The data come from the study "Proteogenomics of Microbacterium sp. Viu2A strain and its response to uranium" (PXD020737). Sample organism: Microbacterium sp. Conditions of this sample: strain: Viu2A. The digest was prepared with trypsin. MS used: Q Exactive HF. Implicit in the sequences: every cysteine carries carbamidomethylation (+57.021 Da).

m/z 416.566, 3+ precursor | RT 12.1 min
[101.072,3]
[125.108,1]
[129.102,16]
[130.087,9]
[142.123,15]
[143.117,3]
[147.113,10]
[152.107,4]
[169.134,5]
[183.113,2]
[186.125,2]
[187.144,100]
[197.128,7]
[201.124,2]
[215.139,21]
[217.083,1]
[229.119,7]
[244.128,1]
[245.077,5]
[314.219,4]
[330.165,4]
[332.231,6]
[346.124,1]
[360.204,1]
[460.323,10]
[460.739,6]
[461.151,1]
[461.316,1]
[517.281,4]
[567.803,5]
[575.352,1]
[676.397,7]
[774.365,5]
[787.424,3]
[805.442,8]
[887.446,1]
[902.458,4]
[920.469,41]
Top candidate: ITIDETDKGKK (99%)
Elemental formula: C53H94N14O20
Calculated mass: 1246.6769 Da
Matched intensity: 87%
Backbone bonds with an ion: 9 of 10
From protein: DNA-directed RNA polymerase subunit beta' (rpoC, A0AAJ5VCT3)
Protein positions: 1038-1048
Precursor neutral mass: 1246.676 Da
Peaks accounted for:
y1	147.11
y3	332.23
y4	460.32
y5	575.35
y6	676.40
y7	805.44
y8	920.47
y8++	460.74
y9++	517.28
y10++	567.80
b2	215.14
y1-H2O	129.10
y1-NH3	130.09
y3-H2O	314.22
y7-H2O	787.42
y8-H2O	902.46
b2-H2O	197.13
a2	187.14
internal KG	186.13
internal ID-CO	201.12
internal TD	217.08
internal ID	229.12
internal DK	244.13
internal DE	245.08
internal TID	330.17
internal DET	346.12
internal DETD	461.15